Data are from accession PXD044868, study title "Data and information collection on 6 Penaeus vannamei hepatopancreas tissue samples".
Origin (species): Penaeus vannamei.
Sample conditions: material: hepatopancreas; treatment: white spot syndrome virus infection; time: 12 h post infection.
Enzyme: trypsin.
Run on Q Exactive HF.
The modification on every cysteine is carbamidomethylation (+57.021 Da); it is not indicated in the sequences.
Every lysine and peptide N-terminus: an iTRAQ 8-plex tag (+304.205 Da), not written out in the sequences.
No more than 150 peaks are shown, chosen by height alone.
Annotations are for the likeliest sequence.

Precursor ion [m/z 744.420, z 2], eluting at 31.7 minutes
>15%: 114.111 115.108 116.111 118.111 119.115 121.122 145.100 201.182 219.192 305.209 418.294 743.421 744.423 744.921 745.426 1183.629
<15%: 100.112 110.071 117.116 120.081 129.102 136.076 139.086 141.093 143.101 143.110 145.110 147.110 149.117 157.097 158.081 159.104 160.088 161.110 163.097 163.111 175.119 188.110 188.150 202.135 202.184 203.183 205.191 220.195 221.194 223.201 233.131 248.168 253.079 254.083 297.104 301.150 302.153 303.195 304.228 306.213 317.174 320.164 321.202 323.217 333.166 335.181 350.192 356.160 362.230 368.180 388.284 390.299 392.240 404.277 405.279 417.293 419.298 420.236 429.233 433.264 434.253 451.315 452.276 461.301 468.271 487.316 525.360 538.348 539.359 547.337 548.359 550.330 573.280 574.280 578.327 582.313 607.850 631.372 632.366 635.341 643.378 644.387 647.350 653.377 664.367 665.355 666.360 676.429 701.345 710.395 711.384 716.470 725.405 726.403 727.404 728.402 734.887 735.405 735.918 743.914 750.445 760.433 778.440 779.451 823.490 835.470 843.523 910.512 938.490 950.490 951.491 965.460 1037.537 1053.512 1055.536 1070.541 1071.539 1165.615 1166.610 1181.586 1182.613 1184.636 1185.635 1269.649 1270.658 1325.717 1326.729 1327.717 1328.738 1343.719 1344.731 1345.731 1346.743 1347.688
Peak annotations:
451.315,y_1 +K
538.348,y_2 +S
653.377,y_3 +N[Deamidated]
710.395,y_4 +G
823.490,y_5 +I
910.512,y_6 +S
1070.541,y_7 +C
418.294,b_1 +L
578.327,b_2 +C
665.355,b_3 +S
778.440,b_4 +I
835.470,b_5 +G
950.490,b_6 +N[Deamidated]
1037.537,b_7 +S
1053.512,y_7-17
647.350,b_3-18
760.433,b_4-18
390.299,a_1
550.330,a_2
750.445,a_4
735.405,precursor-18(2+)
735.918,precursor-17(2+)
744.423,precursor(2+)
305.209,cleaved tag
114.111,reporter
115.108,reporter
116.111,reporter
117.116,reporter
118.111,reporter
119.115,reporter
121.122,reporter
306.213,cleaved tag+i
419.298,b_1+i
666.360,b_3+i
744.921,precursor(2+)+i
745.426,precursor(2+)+2i
951.491,b_6+i
1071.539,y_7+i
Ranked matches: {"LCSIGN[Deamidated]SK": "99%"}
Modified residues: deamidation on N6
Theoretical neutral mass: 1486.8275 Da
Explained intensity: 54%
Bond coverage: 7 of 7
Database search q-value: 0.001
Order not fixed by the main ion series: none